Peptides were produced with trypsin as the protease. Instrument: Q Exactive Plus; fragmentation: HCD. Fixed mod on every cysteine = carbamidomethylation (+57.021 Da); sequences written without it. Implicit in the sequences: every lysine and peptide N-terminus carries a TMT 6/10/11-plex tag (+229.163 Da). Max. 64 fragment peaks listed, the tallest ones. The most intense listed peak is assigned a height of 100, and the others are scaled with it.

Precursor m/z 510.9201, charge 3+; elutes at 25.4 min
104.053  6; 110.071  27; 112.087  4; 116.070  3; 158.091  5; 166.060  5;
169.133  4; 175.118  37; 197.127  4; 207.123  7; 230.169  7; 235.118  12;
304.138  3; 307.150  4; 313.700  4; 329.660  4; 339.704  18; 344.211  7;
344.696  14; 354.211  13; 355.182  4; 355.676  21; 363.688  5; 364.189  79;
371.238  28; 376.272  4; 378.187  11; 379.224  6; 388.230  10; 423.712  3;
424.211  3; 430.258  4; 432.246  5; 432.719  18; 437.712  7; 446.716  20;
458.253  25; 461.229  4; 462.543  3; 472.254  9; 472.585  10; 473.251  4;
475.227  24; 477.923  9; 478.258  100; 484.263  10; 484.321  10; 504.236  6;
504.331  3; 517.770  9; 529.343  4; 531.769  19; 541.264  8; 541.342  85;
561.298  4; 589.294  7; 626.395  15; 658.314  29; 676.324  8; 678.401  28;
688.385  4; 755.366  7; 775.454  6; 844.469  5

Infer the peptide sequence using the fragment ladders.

For precursor m/z 510.9201 and charge 3+: neutral mass 1529.738 Da.

The y ladder begins at 19.018 (water plus a proton) and is read from the C-terminus:
y1 175.118: +156.100 = R
y3 371.238: +196.120 = possibly P + V (order not shown)
y4 484.321: +113.083 = L/I
y5 541.342: +57.021 = G
y6 678.401: +137.059 = H
y7 775.454: +97.053 = P
What is left from the last y ion to MH+: 755.29 = a gap, left open

b series, N-terminal end first, starting from the mass of a proton (1.007):
b1 344.211: +343.204 = N with the terminal +229.16
b2 458.253: +114.042 = N
b3 589.294: +131.041 = M

The complement of y 775.454 lies 167.01 from b 589.294: S(+79.97)

Reading, N- to C-terminus: NNMS[+79.9663]PHGL[196.120 Da]R (unresolved stretches are given as masses). Any L could be I.

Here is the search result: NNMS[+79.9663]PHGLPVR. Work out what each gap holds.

The gap of 196.120 is PV, calculated 196.121.
Whole peptide: calculated 1529.738 Da, measured 1529.738.

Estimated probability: 0.99
Peak identities:
175.118  y1
371.238  y3
484.321  y4
541.342  y5
678.401  y6
339.704  y6(2+)
775.454  y7
388.230  y7(2+)
344.211  b1
458.253  b2
589.294  b3
158.091  y1-17
354.211  y3-17
844.469  y8-98
658.314  b4-98
755.366  b5-98
446.716  b6-98(2+)
475.227  b7-98(2+)
531.769  b8-98(2+)
430.258  a2
561.298  a3
478.258  precursor-98(3+)
169.133  int(PV-28)
197.127  int(PV)
207.123  int(PH-28)
235.118  int(PH)
104.053  M immonium
110.071  H immonium
112.087  R-17 immonium
230.169  intact tag